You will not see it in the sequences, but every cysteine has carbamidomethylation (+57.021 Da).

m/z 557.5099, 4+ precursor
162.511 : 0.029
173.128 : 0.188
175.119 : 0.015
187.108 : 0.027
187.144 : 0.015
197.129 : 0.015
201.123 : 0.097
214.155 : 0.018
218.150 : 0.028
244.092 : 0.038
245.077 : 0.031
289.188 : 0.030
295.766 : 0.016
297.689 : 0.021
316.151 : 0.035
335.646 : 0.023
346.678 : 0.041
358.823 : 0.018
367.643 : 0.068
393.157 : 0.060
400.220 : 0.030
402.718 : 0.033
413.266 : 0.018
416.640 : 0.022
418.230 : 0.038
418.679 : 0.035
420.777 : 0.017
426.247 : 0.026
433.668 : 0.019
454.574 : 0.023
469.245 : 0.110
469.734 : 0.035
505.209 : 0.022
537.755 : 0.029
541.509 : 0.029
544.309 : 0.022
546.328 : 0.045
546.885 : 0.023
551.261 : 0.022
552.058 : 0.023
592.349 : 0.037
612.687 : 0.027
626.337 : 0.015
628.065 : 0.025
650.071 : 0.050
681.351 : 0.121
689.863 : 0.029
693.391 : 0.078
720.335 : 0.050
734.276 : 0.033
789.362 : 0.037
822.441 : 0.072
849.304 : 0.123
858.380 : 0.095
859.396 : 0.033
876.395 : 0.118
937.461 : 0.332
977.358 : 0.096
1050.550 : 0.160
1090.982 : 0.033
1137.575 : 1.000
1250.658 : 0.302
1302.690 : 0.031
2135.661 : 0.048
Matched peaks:
* 201.12 = y2-NH3+
* 218.15 = y2+
* 244.09 = int(DQ)
* 245.08 = int(DE)
* 289.19 = y3+
* 316.15 = int(SLD)
* 367.64 = b6++
* 400.22 = y4-H2O+
* 402.72 = y7-H2O++
* 416.64 = b7-NH3++
* 418.23 = y4+
* 505.21 = b4+
* 541.51 = precursor-CH4SO++++
* 546.33 = y5+
* 681.35 = y12-NH3++
* 689.86 = y12++
* 693.39 = y6+
* 734.28 = b6+
* 822.44 = y7+
* 849.30 = b7+
* 937.46 = y8+
* 977.36 = b8+
* 1050.55 = y9+
* 1137.58 = y10+
* 1250.66 = y11+
Proposed sequence: M[Oxidation]DKNNDDQISLDEFKEAAK
Posterior probability: 99%
Formula: C92H147N25O37S | Theoretical neutral mass: 2226.0110 Da | Precursor mass error: -0.2 ppm | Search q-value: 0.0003 | Measured neutral mass: 2226.010 Da | Order taken from the database: M1-N4, N5-D6, A18-K19

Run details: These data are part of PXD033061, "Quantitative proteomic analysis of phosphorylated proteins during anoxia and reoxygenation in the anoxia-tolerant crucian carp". The sample was obtained from Carassius carassius. The study asks how protein phosphorylation in the brain and liver of the anoxia-tolerant crucian carp changes during anoxia and reoxygenation. Fish were kept 5 days in normoxia, 5 days in anoxia, or 5 days in anoxia followed by 1 day of reoxygenation, and phosphopeptides were quantified label-free. This deposit holds only brain runs. Sample conditions: material: brain; extract: phosphopeptides (TiO2 enrichment). Protease: trypsin. Source instrument: Q Exactive.